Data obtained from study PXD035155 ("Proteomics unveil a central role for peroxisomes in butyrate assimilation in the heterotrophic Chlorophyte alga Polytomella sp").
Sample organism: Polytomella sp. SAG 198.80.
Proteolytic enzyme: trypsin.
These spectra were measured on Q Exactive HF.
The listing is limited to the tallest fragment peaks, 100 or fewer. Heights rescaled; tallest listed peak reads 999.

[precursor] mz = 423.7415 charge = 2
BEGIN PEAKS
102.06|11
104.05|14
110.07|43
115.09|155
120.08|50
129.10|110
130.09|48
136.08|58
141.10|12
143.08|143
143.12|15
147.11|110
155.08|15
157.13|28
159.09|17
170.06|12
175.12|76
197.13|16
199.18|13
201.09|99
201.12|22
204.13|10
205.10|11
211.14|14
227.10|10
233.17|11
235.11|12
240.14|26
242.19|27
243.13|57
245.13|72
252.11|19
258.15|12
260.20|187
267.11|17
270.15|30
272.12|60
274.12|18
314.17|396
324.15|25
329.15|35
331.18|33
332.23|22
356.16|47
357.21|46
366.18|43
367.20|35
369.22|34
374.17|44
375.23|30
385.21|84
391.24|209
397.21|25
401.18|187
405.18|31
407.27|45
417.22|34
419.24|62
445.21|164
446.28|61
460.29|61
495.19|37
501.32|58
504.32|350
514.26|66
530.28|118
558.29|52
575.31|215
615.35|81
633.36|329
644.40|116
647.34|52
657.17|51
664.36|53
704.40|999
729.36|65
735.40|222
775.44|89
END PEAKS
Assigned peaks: immonium E = 102.06, immonium M = 104.05, a2 = 115.09, y1-H2O = 129.10, y1-NH3 = 130.09, b2 = 143.08, y1 = 147.11, internal-AE = 201.09, y2-H2O = 242.19, internal-EL = 243.13, internal-LM = 245.13, y2 = 260.20, internal-AAE = 272.12, internal-AEL = 314.17, internal-ELM-H2O = 356.16, internal-ELM = 374.17, internal-AAEL = 385.21, y3 = 391.24, internal-AELM = 445.21, y4 = 504.32, y5-H2O = 615.35, y5 = 633.36, y6 = 704.40, y7 = 775.44
What it could be:
* AAAELMLK [99%]
PTMs: none | Calculated monoisotopic mass: 845.4681 Da | Error: +0.4 ppm | Intensity explained: 61% | Backbone bonds with an ion: 7 of 7 | Protein match: ACT domain-containing protein (PPAR00522_LOCUS12570, A0A7S0V0Y4) | Position in protein: 105-112